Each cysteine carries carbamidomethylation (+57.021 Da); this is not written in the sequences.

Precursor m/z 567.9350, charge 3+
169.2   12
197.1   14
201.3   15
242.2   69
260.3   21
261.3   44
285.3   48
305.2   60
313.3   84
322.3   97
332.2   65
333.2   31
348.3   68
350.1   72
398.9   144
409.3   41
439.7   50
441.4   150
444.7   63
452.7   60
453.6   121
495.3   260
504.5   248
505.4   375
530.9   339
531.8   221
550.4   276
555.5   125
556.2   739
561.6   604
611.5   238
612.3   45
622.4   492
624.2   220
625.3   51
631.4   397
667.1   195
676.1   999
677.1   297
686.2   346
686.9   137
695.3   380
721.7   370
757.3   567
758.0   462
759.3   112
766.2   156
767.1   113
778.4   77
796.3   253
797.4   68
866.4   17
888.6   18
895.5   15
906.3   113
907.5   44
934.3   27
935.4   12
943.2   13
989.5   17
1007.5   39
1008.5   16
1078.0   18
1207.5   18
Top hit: GLAAQGCTFTAEYANK 99%
Mods: only the fixed ones; Calculated mass: 1700.7828 Da; Mass error: +0.2 ppm; Backbone bonds with an ion: 11 of 15; Protein match: Carboxysome assembly protein CcmM (ccmM, O30711); Residues: 240-255; Order not fixed by the main ion series: G1-L2, G6-T8, N15-K16
What each peak is:
| m/z | ion |
|---|---|
| 261.3 | y2 +NK |
| 332.2 | y3 +A |
| 495.3 | y4 +Y |
| 624.2 | y5 +E |
| 695.3 | y6 +A |
| 348.3 | y6²⁺ |
| 796.3 | y7 +T |
| 398.9 | y7²⁺ |
| 631.4 | y11²⁺ |
| 766.2 | y14²⁺ +AAQ |
| 242.2 | b3 +GLA |
| 313.3 | b4 +A |
| 441.4 | b5 +Q |
| 759.3 | b8 +GCT |
| 453.6 | b9²⁺ +F |
| 1007.5 | b10 +T |
| 504.5 | b10²⁺ |
| 1207.5 | b12 +AE |
| 686.2 | b13²⁺ +Y |
| 721.7 | b14²⁺ +A |
| 622.4 | y11-H2O²⁺ |
| 444.7 | b9-H2O²⁺ |
| 530.9 | b11-H2O²⁺ |
| 625.3 | y5 isotope |
| 797.4 | y7 isotope |
| 1008.5 | b10 isotope |

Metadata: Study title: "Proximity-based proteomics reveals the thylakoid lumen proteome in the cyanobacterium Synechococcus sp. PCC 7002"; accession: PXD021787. Species listed for the study: Synechococcus sp. and Picosynechococcus sp. PCC 7002. Experimental condition: strain: PCC 7002; material: cells; medium: A+ medium, 37 °C, continuous light; treatment: biotin-phenol 2.5 mM 30 min then H2O2 10 mM 1 min (APEX2 labelling); extract: streptavidin enrichment of biotinylated proteins, on-bead trypsin digest. Proteolytic enzyme: trypsin. Instrument | Q Exactive HF-X. MS2 resolution: low (0.5 m/z tolerance).